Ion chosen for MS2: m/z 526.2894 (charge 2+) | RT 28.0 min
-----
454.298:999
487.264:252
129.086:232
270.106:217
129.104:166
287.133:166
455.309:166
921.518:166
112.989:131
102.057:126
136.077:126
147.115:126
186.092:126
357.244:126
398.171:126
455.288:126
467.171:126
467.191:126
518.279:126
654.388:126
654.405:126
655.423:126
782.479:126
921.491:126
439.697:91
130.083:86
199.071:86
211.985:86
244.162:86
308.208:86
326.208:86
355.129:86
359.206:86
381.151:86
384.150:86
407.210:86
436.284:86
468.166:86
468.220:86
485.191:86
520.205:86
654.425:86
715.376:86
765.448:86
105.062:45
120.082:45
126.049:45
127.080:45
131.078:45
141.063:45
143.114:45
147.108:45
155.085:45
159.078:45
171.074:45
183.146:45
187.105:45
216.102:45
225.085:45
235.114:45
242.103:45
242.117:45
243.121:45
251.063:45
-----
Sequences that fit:
1. [+26.0157]-NEQSIPPLK	strong
Precursor mass error: -6.4 ppm
Matched intensity: 40%
Cleavages seen: 7 of 8
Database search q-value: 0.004
Neutral mass: 1050.564 Da
Order taken from the database: P7-L8
Interpreted peaks: y1 (147.115) | y3 (357.244) | y4 (454.298) | y6 (654.425) | y7 (782.479) | b1 (141.063) | b2 (270.106) | b3 (398.171) | b4 (485.191) | y1-H2O (129.104) | y1-NH3 (130.083) | y4-H2O (436.284) | y7-NH3 (765.448) | b3-NH3 (381.151) | b4-H2O (467.191) | b4-NH3 (468.166) | a2 (242.117) | immonium E (102.057)

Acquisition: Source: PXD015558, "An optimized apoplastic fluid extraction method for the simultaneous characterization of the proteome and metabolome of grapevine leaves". Sample source (organism): Vitis vinifera. Digest: trypsin. Spectrometer: TripleTOF 6600.